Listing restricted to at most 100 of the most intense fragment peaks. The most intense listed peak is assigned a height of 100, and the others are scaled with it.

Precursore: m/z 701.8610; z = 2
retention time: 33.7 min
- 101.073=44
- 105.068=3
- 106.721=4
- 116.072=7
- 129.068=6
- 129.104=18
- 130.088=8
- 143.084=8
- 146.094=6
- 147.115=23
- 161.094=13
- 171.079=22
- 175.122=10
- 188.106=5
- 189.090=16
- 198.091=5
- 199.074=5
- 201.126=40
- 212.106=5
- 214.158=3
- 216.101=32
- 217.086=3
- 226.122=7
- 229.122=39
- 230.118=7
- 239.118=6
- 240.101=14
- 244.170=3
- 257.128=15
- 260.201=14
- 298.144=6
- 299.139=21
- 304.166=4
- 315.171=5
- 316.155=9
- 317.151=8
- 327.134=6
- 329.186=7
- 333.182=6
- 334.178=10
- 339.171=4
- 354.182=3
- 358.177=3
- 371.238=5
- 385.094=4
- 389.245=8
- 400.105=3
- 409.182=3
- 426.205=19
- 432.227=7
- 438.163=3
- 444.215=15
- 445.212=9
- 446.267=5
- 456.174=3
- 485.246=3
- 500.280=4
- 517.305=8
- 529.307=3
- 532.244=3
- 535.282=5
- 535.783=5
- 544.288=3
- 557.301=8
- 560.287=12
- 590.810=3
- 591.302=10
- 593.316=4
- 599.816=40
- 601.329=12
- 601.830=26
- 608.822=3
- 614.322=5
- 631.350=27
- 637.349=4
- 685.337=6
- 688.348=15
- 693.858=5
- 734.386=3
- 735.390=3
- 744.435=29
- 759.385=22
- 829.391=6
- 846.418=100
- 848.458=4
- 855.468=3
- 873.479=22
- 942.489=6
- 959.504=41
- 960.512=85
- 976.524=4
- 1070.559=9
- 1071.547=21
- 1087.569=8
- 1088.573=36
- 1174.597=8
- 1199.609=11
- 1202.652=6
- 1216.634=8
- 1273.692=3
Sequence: DLSQISAQQQER
Conf.: 99%
Formula: C56H95N19O23 | Calculated monoisotopic mass: 1401.6848 Da | Mass error: +16.1 ppm | Bonds covered: 10 of 11 | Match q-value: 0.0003
Peaks accounted for: 846.418 -> y7; 101.073 -> imm. Q; 959.504 -> y8; 201.126 -> a2; 229.122 -> b2; 759.385 -> y6; 426.205 -> b4-18; 688.348 -> y5; 444.215 -> b4; 560.287 -> y4; 175.122 -> y1; 316.155 -> b3; 1174.597 -> y10; 557.301 -> b5; 1087.569 -> y9; 329.186 -> int LSQ; 432.227 -> y3; 298.144 -> b3-18; 829.391 -> y7-17; 535.783 -> y9-18^2 M+1; 535.282 -> y9-18^2; 304.166 -> y2; 529.307 -> a5; 544.288 -> y9^2

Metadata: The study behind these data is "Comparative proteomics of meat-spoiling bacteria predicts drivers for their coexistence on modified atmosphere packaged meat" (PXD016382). Sample details: material: bacterial cells; medium: meat simulation medium; time: exponential growth phase. The sample was digested using trypsin. Mass spectrometer: Q Exactive HF-X. Fragmentation method: HCD.